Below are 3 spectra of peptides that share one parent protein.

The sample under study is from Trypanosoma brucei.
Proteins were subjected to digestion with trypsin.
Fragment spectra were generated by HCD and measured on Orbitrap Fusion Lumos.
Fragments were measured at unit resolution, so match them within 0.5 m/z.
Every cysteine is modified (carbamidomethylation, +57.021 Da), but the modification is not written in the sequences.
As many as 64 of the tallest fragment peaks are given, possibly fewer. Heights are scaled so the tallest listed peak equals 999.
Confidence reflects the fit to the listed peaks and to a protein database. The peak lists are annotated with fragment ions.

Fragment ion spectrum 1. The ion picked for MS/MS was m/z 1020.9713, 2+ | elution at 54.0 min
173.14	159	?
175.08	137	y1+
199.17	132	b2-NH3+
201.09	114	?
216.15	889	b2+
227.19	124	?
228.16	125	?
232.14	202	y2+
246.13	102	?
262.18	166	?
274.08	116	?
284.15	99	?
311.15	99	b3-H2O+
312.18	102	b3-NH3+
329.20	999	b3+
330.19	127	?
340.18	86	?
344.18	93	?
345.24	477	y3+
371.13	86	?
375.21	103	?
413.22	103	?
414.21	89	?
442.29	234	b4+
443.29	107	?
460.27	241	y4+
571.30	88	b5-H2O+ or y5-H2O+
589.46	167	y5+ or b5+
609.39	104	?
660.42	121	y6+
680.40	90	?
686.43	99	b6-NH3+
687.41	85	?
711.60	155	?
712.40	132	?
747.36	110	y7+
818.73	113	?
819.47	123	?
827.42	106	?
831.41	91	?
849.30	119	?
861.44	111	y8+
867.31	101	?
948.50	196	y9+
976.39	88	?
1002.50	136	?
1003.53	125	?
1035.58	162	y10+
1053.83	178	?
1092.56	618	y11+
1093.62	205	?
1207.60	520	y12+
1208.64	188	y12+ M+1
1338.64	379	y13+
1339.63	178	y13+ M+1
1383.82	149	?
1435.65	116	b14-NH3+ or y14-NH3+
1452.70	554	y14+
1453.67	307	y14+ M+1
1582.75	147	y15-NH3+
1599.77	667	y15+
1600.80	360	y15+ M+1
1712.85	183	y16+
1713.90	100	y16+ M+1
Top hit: SQLLFNMDGSSNSAEDIGR (high)

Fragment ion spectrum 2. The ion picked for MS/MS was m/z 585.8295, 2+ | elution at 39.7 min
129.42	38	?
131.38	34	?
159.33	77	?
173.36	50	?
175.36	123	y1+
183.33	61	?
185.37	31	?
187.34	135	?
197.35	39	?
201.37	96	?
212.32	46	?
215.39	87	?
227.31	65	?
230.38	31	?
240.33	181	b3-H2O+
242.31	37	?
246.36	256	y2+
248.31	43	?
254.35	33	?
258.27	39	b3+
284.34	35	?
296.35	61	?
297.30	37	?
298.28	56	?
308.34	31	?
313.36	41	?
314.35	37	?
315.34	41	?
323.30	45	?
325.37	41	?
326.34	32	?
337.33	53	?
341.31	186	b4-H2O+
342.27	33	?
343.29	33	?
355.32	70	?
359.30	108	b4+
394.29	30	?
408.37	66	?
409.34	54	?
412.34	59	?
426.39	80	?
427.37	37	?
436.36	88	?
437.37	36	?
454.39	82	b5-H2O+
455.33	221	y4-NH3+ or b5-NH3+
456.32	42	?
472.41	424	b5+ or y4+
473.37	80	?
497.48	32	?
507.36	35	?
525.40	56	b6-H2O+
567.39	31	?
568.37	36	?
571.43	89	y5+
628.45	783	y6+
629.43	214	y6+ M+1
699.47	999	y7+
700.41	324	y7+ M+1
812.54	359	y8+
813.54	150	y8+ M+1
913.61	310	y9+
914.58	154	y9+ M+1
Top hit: GTVTLAGVPEAR (high)

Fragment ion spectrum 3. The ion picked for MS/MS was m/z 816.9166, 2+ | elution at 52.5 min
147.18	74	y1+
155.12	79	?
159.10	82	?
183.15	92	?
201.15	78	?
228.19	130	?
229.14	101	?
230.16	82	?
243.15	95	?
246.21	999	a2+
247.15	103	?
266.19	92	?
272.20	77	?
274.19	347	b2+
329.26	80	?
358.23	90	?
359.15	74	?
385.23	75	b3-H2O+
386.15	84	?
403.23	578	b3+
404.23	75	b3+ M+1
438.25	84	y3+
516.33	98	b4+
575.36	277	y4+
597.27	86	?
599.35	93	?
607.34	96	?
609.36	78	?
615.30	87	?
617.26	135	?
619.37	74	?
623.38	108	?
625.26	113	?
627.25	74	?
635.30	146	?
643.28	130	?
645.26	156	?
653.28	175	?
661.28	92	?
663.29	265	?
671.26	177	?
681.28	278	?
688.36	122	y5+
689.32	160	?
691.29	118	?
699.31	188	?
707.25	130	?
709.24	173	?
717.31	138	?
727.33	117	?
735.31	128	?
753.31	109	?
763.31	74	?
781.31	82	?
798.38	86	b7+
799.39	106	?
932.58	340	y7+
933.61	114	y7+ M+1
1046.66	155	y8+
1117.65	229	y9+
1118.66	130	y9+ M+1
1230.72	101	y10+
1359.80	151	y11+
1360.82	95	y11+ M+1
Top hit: CIEIANPFLHQYK (high)

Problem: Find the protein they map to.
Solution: Mitochondrial processing peptidase, beta subunit, putative (Tb05.28F8.230, Q57W51).

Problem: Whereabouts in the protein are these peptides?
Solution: GTVTLAGVPEAR (245-256), CIEIANPFLHQYK (337-349), SQLLFNMDGSSNSAEDIGR (406-424).

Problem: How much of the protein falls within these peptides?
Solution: The coverage comes to 44 of 489 residues, or 9%.